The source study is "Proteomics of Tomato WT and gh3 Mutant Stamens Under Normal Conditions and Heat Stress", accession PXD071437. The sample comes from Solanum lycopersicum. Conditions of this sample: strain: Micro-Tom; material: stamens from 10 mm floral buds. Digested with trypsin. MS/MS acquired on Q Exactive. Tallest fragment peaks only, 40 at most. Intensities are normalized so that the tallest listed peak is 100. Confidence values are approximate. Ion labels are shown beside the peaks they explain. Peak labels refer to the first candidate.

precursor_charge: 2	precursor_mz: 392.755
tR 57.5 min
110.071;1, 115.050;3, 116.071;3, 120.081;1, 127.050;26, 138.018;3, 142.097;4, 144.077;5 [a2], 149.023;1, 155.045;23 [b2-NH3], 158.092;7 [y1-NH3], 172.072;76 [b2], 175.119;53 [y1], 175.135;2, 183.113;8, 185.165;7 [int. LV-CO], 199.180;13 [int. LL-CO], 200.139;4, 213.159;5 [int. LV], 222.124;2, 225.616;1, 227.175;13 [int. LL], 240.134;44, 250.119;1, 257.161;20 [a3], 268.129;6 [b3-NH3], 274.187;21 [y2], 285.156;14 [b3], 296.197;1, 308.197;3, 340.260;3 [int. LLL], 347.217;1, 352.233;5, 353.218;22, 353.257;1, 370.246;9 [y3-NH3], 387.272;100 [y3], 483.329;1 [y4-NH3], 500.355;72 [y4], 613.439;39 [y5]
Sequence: GNLLLVR (99%)
Elemental formula: C35H65N11O9; Monoisotopic mass: 783.4967 Da; Cleavages seen: 5 of 6; Measured neutral mass: 783.495 Da; Residues whose order the peaks leave open: G1-N2